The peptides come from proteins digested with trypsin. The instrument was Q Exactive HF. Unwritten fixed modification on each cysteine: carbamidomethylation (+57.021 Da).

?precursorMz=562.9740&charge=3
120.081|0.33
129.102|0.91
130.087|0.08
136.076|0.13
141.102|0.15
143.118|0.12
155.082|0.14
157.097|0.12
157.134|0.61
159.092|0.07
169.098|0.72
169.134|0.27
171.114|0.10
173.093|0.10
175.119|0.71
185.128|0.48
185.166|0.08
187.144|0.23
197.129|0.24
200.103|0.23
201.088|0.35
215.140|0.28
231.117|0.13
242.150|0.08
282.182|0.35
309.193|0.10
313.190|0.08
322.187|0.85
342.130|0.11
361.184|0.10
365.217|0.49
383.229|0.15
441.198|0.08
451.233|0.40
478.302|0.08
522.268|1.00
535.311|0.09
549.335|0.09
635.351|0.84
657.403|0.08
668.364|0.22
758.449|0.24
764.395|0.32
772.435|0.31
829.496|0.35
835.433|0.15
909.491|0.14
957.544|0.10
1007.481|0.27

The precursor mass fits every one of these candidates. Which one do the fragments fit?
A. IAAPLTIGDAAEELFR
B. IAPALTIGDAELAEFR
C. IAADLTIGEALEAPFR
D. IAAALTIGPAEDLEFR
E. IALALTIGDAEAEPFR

Answer: B (IAPALTIGDAELAEFR).

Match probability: 0.99
Peaks accounted for:
* 175.119 = y1+
* 322.187 = y2+
* 451.233 = y3+
* 522.268 = y4+
* 635.351 = y5+
* 764.395 = y6+
* 835.433 = y7+
* 1007.481 = y9+
* 185.128 = b2+
* 282.182 = b3+
* 549.335 = b6-H2O+
* 157.134 = a2+
* 141.102 = int AP-CO
* 143.118 = int IG-CO
* 169.098 = int AP
* 171.114 = int IG
* 173.093 = int AE-CO
* 187.144 = int LT-CO
* 197.129 = int LT-H2O
* 201.088 = int AE
* 215.140 = int LT
* 383.229 = int PALT
* 120.081 = imm. F